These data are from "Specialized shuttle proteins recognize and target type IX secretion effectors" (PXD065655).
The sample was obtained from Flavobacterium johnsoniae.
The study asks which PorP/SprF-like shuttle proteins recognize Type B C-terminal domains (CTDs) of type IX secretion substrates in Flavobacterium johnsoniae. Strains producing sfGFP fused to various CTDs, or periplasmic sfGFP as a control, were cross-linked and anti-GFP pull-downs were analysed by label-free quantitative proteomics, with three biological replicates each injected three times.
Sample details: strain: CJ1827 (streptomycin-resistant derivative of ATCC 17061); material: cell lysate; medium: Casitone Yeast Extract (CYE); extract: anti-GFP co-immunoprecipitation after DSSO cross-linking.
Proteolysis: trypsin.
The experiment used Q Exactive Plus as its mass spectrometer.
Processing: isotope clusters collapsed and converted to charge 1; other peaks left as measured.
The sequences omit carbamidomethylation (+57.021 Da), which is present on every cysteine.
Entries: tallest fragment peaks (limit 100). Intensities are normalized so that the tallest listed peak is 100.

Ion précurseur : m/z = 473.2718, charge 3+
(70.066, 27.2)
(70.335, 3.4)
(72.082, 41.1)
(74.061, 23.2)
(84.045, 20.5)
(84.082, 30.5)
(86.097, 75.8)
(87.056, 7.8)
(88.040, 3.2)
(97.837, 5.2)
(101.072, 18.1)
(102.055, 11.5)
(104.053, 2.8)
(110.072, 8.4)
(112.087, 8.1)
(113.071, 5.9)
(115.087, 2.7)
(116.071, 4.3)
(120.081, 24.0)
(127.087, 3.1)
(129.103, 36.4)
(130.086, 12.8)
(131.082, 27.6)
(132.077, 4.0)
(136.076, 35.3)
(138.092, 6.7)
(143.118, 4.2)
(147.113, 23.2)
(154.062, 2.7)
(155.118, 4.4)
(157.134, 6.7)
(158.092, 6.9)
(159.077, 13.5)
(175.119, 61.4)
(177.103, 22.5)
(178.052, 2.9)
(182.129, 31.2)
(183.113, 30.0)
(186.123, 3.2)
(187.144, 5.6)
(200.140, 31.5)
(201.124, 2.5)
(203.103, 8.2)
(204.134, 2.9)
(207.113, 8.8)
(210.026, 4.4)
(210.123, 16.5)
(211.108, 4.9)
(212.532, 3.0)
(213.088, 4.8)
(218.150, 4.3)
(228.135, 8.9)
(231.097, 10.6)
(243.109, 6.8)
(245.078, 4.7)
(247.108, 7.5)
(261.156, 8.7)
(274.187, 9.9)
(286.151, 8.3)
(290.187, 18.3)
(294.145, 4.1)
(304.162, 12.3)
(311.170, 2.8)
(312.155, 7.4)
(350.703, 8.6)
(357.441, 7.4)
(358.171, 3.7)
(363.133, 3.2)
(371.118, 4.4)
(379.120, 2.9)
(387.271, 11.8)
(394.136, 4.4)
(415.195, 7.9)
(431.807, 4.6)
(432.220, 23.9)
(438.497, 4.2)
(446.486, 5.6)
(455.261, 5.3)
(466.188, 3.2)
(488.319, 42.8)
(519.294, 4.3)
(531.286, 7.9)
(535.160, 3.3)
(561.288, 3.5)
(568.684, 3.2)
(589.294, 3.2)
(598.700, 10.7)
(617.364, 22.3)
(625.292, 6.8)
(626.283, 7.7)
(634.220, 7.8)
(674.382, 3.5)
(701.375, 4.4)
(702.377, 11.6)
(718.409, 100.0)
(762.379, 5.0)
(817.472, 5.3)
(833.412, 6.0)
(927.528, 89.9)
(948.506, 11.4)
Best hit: KKDVTGAVSTIGNK
Assignment confidence: low
Neutral mass: 1416.794 Da
Assigned peaks: 718.41 -> y7; 86.10 -> immonium L/I; 72.08 -> immonium V; 129.10 -> b2 2+; 84.08 -> immonium K-NH3; 131.08 -> y2 2+; 74.06 -> y1 2+; 147.11 -> y1; 130.09 -> y1-NH3; 228.14 -> GAV internal; 261.16 -> y2; 350.70 -> b7 2+; 87.06 -> immonium N; 88.04 -> immonium D